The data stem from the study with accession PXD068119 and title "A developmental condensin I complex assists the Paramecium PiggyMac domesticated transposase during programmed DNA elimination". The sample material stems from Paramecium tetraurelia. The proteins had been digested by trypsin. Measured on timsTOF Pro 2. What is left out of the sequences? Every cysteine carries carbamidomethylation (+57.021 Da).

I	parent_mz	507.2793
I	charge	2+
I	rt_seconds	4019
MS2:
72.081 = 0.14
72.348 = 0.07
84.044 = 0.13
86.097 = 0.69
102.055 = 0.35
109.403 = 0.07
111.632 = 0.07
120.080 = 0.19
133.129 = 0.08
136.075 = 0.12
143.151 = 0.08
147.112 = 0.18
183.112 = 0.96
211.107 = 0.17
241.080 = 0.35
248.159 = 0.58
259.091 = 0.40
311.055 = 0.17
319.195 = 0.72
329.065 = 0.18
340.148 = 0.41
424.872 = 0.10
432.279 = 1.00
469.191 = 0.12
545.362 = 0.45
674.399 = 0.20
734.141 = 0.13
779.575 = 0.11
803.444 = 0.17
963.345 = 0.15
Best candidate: [Gln->pyro-Glu]-QVEEILATK
Chance of being right: 0.99
Chemical formula: C45H76N10O16
Matched intensity: 82%
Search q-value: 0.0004
Measured neutral mass: 1012.544 Da
Peak identities: y_4 = 432.279 | a_2 = 183.112 | y_3 = 319.195 | Imm-L/I = 86.097 | y_2 = 248.159 | y_5 = 545.362 | b_3 = 340.148 | EE internal = 259.091 | Imm-E = 102.055 | EE-H2O internal = 241.080 | y_6 = 674.399 | y_1 = 147.112 | y_7 = 803.444 | b_2 = 211.107 | Imm-V = 72.081 | a_1 = 84.044 | b_4 = 469.191